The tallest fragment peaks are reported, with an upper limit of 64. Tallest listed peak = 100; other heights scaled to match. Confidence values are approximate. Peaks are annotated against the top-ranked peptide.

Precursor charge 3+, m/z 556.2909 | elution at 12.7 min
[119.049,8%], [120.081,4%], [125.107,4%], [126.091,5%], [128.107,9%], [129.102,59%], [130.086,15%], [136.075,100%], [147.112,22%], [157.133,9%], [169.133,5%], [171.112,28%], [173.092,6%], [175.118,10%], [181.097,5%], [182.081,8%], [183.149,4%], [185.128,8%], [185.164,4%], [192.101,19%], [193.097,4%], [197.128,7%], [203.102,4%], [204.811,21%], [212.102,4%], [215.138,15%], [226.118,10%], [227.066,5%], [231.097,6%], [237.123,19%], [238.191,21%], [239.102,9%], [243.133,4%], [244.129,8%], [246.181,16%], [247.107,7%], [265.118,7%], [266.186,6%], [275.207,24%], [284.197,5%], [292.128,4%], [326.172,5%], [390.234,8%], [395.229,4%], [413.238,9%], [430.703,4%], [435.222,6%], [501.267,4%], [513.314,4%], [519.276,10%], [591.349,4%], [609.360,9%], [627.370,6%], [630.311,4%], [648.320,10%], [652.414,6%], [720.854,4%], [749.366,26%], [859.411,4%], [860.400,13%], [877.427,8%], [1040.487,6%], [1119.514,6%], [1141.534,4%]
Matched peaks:
- 147.112: y1 +K
- 275.207: y2 +K
- 390.234: y3 +D
- 519.276: y4 +E
- 648.320: y5 +E
- 749.366: y6 +T
- 877.427: y7 +Q
- 1040.487: y8 +Y
- 1141.534: y9 +T
- 284.197: b2 +(ac)-IK
- 413.238: b3 +E
- 627.370: b5 +LT
- 129.102: y1-H2O
- 130.086: y1-NH3
- 501.267: y4-H2O
- 630.311: y5-H2O
- 859.411: y7-H2O
- 860.400: y7-NH3
- 430.703: y7-NH3++
- 266.186: b2-H2O
- 395.229: b3-H2O
- 609.360: b5-H2O
- 128.107: a1
- 197.128: internal LT-H2O
- 203.102: internal TE-CO
- 215.138: internal LT
- 231.097: internal TE
- 237.123: internal TY-CO
- 243.133: internal EL
- 244.129: internal DK
- 247.107: internal TY-H2O
- 265.118: internal TY
- 292.128: internal YQ
- 136.075: Imm-Y
Possible identities:
1) (ac)-IKELTYQTEEDKK | 0.90
Calculated mass: 1665.8461 Da | Precursor mass error: +2.8 ppm | Organism: Mus musculus | Observed mass: 1665.851 Da | Order not fixed by the main ion series: I1-K2

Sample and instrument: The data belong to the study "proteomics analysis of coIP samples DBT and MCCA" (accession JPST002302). Species of origin: Mus musculus. Conditions of this sample: treatment: anti-MCCA antibody pull-down. The digest was prepared with trypsin. The measurements used Q Exactive as the mass spectrometer and HCD for fragmentation.